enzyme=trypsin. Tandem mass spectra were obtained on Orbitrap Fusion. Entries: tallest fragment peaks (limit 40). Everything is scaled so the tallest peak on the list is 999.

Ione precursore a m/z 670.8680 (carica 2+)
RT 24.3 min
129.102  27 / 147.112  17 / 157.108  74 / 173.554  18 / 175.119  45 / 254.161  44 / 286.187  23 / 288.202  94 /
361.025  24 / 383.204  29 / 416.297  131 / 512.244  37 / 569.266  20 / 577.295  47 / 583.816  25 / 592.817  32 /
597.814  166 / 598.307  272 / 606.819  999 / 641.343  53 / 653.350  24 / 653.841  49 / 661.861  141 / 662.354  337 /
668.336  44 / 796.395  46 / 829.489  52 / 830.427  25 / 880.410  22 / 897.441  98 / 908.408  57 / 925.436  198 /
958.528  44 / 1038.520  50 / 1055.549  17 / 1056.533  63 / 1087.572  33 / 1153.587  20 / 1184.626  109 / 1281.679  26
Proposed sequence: RPEEGVQELRK (very high, 99%)
PTMs: none
Molecular formula: C56H97N19O19
Calculated mass: 1339.7208 Da
Error: +0.5 ppm
Share of listed intensity explained: 48%
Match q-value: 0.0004
Stretches of unproven order: none
Peak assignments:
147.112 y1
416.297 y3
829.489 y7
958.528 y8
1087.572 y9
1184.626 y10
592.817 y10++
254.161 b2
383.204 b3
512.244 b4
569.266 b5
668.336 b6
796.395 b7
925.436 b8
1038.520 b9
597.814 b10++
129.102 y1-H2O
286.187 y2-NH3
583.816 y10-H2O++
908.408 b8-NH3
897.441 a8
661.861 parent-H2O++
662.354 parent-NH3++